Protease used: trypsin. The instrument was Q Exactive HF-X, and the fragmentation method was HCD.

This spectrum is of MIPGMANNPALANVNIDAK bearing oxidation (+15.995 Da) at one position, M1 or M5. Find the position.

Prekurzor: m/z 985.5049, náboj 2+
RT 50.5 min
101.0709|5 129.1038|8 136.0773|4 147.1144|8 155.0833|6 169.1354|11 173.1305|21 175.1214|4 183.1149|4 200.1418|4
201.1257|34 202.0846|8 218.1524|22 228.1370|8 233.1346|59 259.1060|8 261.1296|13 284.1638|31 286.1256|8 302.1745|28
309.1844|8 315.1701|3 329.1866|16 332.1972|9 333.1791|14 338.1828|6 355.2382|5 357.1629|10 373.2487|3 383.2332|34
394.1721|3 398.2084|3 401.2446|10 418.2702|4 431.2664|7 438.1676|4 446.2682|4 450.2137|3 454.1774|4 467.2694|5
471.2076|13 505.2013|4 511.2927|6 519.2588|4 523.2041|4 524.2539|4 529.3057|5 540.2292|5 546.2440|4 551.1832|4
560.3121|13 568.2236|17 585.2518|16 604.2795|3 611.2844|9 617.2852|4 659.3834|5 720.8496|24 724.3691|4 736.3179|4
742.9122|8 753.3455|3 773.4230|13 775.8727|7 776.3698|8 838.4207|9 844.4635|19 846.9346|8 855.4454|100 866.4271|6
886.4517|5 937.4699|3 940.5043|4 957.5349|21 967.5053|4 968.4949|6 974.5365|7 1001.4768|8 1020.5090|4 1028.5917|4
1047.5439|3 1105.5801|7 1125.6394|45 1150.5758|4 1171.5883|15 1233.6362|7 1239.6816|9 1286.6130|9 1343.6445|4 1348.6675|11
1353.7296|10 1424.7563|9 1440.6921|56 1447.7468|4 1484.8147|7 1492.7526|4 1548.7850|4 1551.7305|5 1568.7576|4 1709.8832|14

The assignment to M1 agrees with b2+ at 261.1296, y17++ at 855.4454 and y17+ at 1709.8832, while the assignment to M5 does not. M1 is the site: M[Oxidation]IPGMANNPALANVNIDAK.

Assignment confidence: 99%
Peak identities:
- 129.10: y1-H2O+
- 147.11: y1+
- 155.08: int(PG)
- 200.14: y2-H2O+
- 201.13: y2-NH3+
- 218.15: y2+
- 228.14: int(NI)
- 233.13: a2+
- 261.13: b2+
- 286.13: int(PGM)
- 315.17: y3-H2O+
- 333.18: y3+
- 357.16: int(PGMA)
- 446.27: y4+
- 467.27: int(PALAN)
- 471.21: int(PGMAN)
- 546.24: b5+
- 560.31: y5+
- 585.25: int(PGMANN)
- 617.29: b6+
- 659.38: y6+
- 773.42: y7+
- 844.46: y8+
- 846.93: y17-NH3++
- 855.45: y17++
- 1028.59: y10+
- 1125.64: y11+
- 1239.68: y12+
- 1353.73: y13+
- 1424.76: y14+
- 1709.88: y17+
Probably co-isolated: NSGYTVDGAMSQQTVVNAK, 2+, precursor 985.48. Ions: b2+ 202.08, b3+ 259.11, y3+ 332.20, y4+ 431.27, y9+ 974.54, y10+ 1105.58, y12+ 1233.64, y13+ 1348.67, y14+ 1447.75, y15+ 1548.79